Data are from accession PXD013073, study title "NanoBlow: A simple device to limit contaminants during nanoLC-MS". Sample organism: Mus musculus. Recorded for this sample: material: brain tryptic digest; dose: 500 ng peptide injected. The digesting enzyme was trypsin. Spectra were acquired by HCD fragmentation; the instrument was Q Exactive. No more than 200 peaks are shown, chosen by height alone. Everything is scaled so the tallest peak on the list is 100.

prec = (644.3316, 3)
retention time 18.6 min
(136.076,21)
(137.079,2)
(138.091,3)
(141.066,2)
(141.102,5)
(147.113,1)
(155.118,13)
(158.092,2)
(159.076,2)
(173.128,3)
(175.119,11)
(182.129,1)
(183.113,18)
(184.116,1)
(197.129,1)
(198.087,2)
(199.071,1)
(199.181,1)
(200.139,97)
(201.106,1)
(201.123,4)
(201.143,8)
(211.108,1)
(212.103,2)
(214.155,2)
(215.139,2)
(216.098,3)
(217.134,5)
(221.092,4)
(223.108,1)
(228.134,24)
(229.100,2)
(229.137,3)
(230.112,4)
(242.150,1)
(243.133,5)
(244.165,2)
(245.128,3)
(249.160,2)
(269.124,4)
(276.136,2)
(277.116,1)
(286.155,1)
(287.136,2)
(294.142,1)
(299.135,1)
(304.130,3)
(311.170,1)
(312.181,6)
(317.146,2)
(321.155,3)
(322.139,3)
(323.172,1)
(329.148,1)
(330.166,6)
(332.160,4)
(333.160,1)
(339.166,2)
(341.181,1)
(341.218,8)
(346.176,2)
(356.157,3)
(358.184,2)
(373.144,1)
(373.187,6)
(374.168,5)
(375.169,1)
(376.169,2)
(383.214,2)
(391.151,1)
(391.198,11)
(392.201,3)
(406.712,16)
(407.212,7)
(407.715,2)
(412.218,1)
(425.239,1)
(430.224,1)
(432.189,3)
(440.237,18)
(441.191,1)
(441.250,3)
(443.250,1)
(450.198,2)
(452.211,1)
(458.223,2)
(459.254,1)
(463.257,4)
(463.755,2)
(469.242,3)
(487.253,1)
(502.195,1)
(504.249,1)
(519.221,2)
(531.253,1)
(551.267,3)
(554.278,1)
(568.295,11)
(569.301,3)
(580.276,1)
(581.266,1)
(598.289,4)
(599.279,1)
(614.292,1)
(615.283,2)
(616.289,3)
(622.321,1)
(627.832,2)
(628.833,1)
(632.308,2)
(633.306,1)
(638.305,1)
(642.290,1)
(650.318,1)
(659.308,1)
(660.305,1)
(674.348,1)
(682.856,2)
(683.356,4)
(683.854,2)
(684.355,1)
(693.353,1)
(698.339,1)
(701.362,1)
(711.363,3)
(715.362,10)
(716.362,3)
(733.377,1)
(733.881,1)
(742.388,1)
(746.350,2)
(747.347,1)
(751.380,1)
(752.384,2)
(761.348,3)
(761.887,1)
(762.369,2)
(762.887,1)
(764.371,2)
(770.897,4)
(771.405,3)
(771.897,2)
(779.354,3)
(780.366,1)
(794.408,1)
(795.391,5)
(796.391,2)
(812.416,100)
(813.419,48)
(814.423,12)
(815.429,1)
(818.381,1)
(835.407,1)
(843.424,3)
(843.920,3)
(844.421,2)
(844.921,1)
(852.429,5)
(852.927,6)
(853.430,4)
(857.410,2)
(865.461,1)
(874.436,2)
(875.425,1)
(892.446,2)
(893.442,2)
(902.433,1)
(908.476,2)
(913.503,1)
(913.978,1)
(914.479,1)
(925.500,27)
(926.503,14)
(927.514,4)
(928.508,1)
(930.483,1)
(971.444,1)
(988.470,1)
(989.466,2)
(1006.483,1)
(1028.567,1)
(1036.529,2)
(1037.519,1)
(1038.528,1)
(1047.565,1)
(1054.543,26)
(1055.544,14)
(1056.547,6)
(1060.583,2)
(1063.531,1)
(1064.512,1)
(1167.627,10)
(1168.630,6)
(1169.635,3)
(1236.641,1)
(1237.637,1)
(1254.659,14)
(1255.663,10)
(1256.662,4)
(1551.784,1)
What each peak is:
136.076	Y immonium
137.079	Y immonium M+1
141.066	internal GT-H2O
158.092	y1-NH3
159.076	internal GT
173.128	internal SL-CO
175.119	y1
183.113	internal SL-H2O
184.116	internal SL-H2O M+1
198.087	internal QS-H2O
200.139	a2
201.123	internal SL
201.143	a2 M+1
211.108	b2-NH3
212.103	internal TQ-H2O
215.139	internal LE-CO
216.098	internal QS
217.134	internal PF-CO
221.092	internal YG
228.134	b2
229.137	b2 M+1
230.112	internal TQ
243.133	internal LE
245.128	internal PF
269.124	internal GTQ-H2O
276.136	y5-NH3²⁺
287.136	internal GTQ
299.135	internal TQS-H2O
304.130	internal YGT-H2O
312.181	y2
317.146	internal TQS
322.139	internal YGT
330.166	internal SLE
358.184	y6²⁺
373.187	b3-H2O
374.168	b3-NH3
375.169	b3-NH3 M+1
383.214	y3
391.198	b3
392.201	b3 M+1
406.712	y7²⁺
407.212	y7²⁺ M+1
407.715	y7²⁺ M+2
440.237	y4
443.250	internal SLEL
450.198	internal YGTQ
458.223	internal QSLE
463.257	y8²⁺
463.755	y8²⁺ M+1
487.253	internal ELPF
531.253	b5-H2O
551.267	y5-NH3
568.295	y5
569.301	y5 M+1
627.832	y11²⁺
638.305	internal PFQGAH
660.305	b6-NH3
682.856	y12-H2O²⁺
683.356	y12-NH3²⁺
683.854	y12-NH3²⁺ M+1
684.355	y12-NH3²⁺ M+2
698.339	y6-NH3
715.362	y6
716.362	y6 M+1
733.377	y13-H2O²⁺
733.881	y13-H2O²⁺ M+1
742.388	y13²⁺
746.350	b7-H2O
747.347	b7-H2O M+1
761.887	y14-H2O²⁺
770.897	y14²⁺
771.405	y14²⁺ M+1
795.391	y7-NH3
796.391	y7-NH3 M+1
812.416	y7
813.419	y7 M+1
814.423	y7 M+2
815.429	y7 M+3
843.424	y15-H2O²⁺
843.920	y15-NH3²⁺
844.421	y15-NH3²⁺ M+1
844.921	y15-NH3²⁺ M+2
852.429	y15²⁺
852.927	y15²⁺ M+1
853.430	y15²⁺ M+2
908.476	y8-NH3
925.500	y8
926.503	y8 M+1
927.514	y8 M+2
988.470	b9-H2O
989.466	b9-NH3
1006.483	b9
1036.529	y9-H2O
1037.519	y9-NH3
1038.528	y9-NH3 M+1
1054.543	y9
1055.544	y9 M+1
1056.547	y9 M+2
1167.627	y10
1168.630	y10 M+1
1169.635	y10 M+2
1236.641	y11-H2O
1237.637	y11-NH3
1254.659	y11
1255.663	y11 M+1
1256.662	y11 M+2
Sequence: NLYGTQSLELPFQGAHR
Chance of being right: 99%
Formula: C86H131N25O26 | Share of listed intensity explained: 81% | Bond coverage: 14 of 16 | Source protein: Myelin-associated glycoprotein (Mag, P20917) | Taxon: Mus musculus | Measured neutral mass: 1929.973 Da | Residues whose order the peaks leave open: N1-L2, T5-Q6